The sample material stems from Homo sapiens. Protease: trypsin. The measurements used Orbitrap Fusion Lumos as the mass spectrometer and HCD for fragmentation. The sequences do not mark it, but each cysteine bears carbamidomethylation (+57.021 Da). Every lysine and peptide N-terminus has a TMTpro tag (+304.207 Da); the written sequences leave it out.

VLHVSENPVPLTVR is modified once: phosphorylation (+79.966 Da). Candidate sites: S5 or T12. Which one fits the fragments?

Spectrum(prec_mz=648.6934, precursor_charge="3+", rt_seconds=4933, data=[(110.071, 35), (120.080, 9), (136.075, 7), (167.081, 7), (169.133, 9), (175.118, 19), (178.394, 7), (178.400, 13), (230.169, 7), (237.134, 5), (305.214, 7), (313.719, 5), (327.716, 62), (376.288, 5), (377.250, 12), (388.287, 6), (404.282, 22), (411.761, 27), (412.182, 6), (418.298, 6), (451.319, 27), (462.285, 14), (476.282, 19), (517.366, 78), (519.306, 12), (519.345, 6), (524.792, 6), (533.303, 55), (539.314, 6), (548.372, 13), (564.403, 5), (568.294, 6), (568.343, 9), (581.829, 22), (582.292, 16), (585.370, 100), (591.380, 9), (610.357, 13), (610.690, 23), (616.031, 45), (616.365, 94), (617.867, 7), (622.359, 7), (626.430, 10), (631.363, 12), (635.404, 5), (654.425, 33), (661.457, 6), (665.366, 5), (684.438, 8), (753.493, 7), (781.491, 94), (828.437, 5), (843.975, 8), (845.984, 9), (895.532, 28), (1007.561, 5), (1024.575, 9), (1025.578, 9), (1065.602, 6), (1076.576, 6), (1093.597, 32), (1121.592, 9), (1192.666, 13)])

The site that agrees with y5 at 585.370, y7 at 781.491 and y8 at 895.532 is S5 and not T12. Answer: S5 (VLHVS(+79.97)ENPVPLTVR).

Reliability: 0.99
Annotation: 110.07 = imm H, 175.12 = y1, 237.13 = internal HV, 305.21 = cleaved tag, 327.72 = b3^2+, 376.29 = a1, 377.25 = b4^2+, 404.28 = b1, 411.76 = b5-98^2+, 476.28 = b6-98^2+, 517.37 = b2, 533.30 = b7-98^2+, 568.34 = y5-17, 581.83 = b8-98^2+, 582.29 = b7^2+, 585.37 = y5, 616.03 = precursor-98^3+, 616.37 = precursor-98^3+ 13C, 626.43 = a3, 631.36 = b9-98^2+, 654.43 = b3, 665.37 = y12-98^2+, 684.44 = y6, 753.49 = b4, 781.49 = y7, 895.53 = y8, 1024.58 = y9, 1025.58 = y9 13C, 1065.60 = b7-98, 1093.60 = y10-98, 1192.67 = y11-98